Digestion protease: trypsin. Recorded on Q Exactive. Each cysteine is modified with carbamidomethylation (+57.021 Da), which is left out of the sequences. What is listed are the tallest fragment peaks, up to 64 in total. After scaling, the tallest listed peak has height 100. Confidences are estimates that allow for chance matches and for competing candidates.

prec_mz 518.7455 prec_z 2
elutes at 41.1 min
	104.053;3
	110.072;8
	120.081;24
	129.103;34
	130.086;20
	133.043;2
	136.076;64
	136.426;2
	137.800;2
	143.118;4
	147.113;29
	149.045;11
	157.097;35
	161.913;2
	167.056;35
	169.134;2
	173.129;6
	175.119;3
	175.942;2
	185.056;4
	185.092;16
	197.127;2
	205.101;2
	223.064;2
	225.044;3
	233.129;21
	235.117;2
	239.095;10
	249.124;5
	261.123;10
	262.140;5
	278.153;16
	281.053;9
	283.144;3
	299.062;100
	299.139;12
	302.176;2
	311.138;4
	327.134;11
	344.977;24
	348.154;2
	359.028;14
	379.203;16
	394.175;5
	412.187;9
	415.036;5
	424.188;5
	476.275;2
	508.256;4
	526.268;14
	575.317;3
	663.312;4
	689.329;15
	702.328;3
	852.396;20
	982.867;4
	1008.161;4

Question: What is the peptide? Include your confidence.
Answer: SPYYFTMK
Confidence: 99%

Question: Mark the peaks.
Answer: Imm-Y (136.076); a2+ (157.097); y1-H2O+ (129.103); y1+ (147.113); Imm-F (120.081); y1-NH3+ (130.086); y6+ (852.396); y2+ (278.153); b2+ (185.092); y3+ (379.203); y5+ (689.329); y4+ (526.268); YY-CO internal (299.139); YY internal (327.134); y2-NH3+ (261.123); YFT internal (412.187); FT internal (249.124); YFT-H2O internal (394.175); PYY internal (424.188); y4-H2O+ (508.256); YF internal (311.138); Imm-M (104.053); YF-CO internal (283.144); b3+ (348.154)